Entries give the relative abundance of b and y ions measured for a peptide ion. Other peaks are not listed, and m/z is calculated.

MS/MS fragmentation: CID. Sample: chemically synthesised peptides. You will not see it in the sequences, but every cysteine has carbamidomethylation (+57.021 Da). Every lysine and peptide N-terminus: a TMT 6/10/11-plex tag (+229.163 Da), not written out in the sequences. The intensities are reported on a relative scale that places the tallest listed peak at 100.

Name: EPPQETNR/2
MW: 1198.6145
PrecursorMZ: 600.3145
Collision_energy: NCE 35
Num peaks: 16
175.119 3 y1
289.162 1 y2
359.213 55 b1
372.685 3 y6 2+
390.210 11 y3
421.212 15 y7 2+
456.266 5 b2
519.252 4 y4
553.318 6 b3
647.311 1 y5
681.377 10 b4
744.363 6 y6
810.419 15 b5
841.416 100 y7
911.467 4 b6
1025.510 7 b7

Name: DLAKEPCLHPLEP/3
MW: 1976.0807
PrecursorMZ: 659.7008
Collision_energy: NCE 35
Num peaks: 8
455.250 8 y4
508.313 44 b5 2+
636.855 8 b7 2+
693.397 20 b8 2+
761.926 100 b9 2+
810.453 12 b10 2+
866.995 8 b11 2+
931.516 8 b12 2+

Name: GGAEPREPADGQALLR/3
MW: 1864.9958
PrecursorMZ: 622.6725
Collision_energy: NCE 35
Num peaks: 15
399.227 2 b6 2+
415.250 3 b3
463.748 3 b7 2+
544.293 45 b4
605.307 29 b10 2+
657.404 21 y6
661.862 100 y12 2+
697.847 2 b12 2+
733.365 5 b13 2+
772.431 1 y7
790.413 6 y15 2+
797.447 2 b6
846.449 5 b15 2+
940.521 6 y9
1069.564 2 y10

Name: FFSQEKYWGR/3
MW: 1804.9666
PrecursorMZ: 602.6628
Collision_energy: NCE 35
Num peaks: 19
175.119 6 y1
232.140 4 y2
377.239 20 b1
418.220 7 y3
469.774 82 y5 2+
524.307 17 b2
534.295 13 y6 2+
581.283 20 y4
611.339 8 b3
613.353 57 b6 2+
641.841 17 y8 2+
694.884 100 b7 2+
715.375 70 y9 2+
739.398 12 b4
787.924 52 b8 2+
816.435 99 b9 2+
868.440 28 b5
938.541 2 y5
1282.674 1 y8

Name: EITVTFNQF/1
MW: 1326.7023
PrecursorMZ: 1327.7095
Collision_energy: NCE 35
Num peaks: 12
472.297 16 b2
555.256 12 y4
573.345 32 b3
656.304 2 y5
672.413 48 b4
755.372 25 y6
773.461 44 b5
856.420 1 y7
920.529 28 b6
969.504 2 y8
1034.572 49 b7
1162.631 100 b8

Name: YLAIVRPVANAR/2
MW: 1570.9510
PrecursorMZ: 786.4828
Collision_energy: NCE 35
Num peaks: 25
392.233 9 y7 2+
393.234 45 b1
431.236 9 y4
441.767 5 y8 2+
473.308 9 b6 2+
498.309 5 y9 2+
506.318 59 b2
530.305 5 y5
577.355 91 b3
590.370 9 y11 2+
606.887 5 b9 2+
627.357 95 y6
663.908 45 b10 2+
690.439 100 b4
699.427 55 b11 2+
789.507 32 b5
882.527 23 y8
945.608 55 b6
995.611 18 y9
1066.648 14 y10
1141.729 5 b8
1179.732 9 y11
1212.767 9 b9
1326.810 18 b10
1397.847 41 b11

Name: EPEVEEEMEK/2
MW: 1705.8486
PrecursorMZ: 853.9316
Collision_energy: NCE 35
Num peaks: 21
359.213 53 b1
376.276 24 y1
456.266 3 b2
505.318 10 y2
512.247 1 y6 2+
561.781 2 y7 2+
585.308 23 b3
636.359 24 y3
674.829 10 y9 2+
684.377 14 b4
765.401 28 y4
813.419 19 b5
894.444 21 y5
942.462 14 b6
1023.487 21 y6
1071.504 19 b7
1122.555 25 y7
1202.545 10 b8
1251.598 3 y8
1331.587 15 b9
1348.650 100 y9

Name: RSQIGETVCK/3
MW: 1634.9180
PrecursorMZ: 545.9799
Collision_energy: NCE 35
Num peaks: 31
193.639 1 b1 2+
237.155 3 b2 2+
268.657 7 y2 2+
301.185 8 b3 2+
318.191 2 y3 2+
357.727 2 b4 2+
368.715 3 y4 2+
376.276 29 y1
386.271 10 b1
433.236 3 y5 2+
450.759 37 b6 2+
461.747 2 y6 2+
473.303 18 b2
501.283 45 b7 2+
518.289 20 y7 2+
536.306 100 y2
550.817 2 b8 2+
582.318 8 y8 2+
601.362 4 b3
625.834 2 y9 2+
630.832 7 b9 2+
635.375 22 y3
714.446 2 b4
736.422 20 y4
771.467 3 b5
865.465 2 y5
900.510 6 b6
922.487 4 y6
1001.558 2 b7
1035.571 1 y7
1100.626 2 b8

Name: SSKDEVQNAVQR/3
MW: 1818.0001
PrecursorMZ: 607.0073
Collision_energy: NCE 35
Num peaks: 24
175.119 14 y1
303.178 5 y2
317.202 5 b1
358.196 14 y6 2+
381.250 5 b3 2+
402.246 8 y3
438.763 100 b4 2+
473.283 16 y4
503.284 59 b5 2+
529.765 3 y9 2+
552.819 22 b6 2+
587.326 16 y5
616.848 22 b7 2+
673.869 43 b8 2+
708.394 16 y10 2+
709.388 76 b9 2+
715.385 78 y6
751.910 16 y11 2+
758.922 38 b10 2+
814.453 32 y7
822.951 41 b11 2+
876.519 3 b4
943.496 41 y8
1058.522 27 y9

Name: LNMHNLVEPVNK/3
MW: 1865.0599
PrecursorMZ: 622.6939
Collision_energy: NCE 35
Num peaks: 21
343.724 15 y4 2+
363.202 3 b4 2+
376.276 3 y1
408.245 2 y5 2+
420.223 21 b5 2+
476.765 47 b6 2+
490.319 9 y2
526.300 29 b7 2+
588.338 2 b3
589.387 4 y3
590.821 100 b8 2+
639.347 2 b9 2+
639.872 1 y9 2+
686.440 50 y4
688.882 5 b10 2+
745.903 2 b11 2+
815.482 22 y5
914.551 6 y6
1027.635 1 y7
1051.592 3 b7
1180.635 5 b8

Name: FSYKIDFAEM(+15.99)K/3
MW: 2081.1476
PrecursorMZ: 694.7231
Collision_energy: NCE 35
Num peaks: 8
549.789 4 y7 2+
606.855 100 b6 2+
652.354 4 y3
680.389 8 b7 2+
715.908 4 b8 2+
780.429 12 b9 2+
853.947 4 b10 2+
870.459 19 y5

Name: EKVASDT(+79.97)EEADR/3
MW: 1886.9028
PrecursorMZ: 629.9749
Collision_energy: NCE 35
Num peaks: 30
245.616 1 y4 2+
290.146 3 y2
358.739 7 b2 2+
359.213 7 b1
361.183 17 y3
400.645 2 y6 2+
408.273 13 b3 2+
443.792 27 b4 2+
458.158 6 y7 2+
487.308 12 b5 2+
490.226 18 y4
501.674 7 y8 2+
537.193 4 y9 2+
544.821 64 b6 2+
586.727 100 y10 2+
619.268 32 y5
635.328 2 b7 2+
699.850 4 b8 2+
716.471 27 b2
764.371 23 b9 2+
765.356 8 y11 2+
799.889 15 b10 2+
800.282 12 y6
815.539 4 b3
857.403 58 b11 2+
886.576 4 b4
915.309 2 y7
973.608 1 b5
1002.341 3 y8
1073.378 3 y9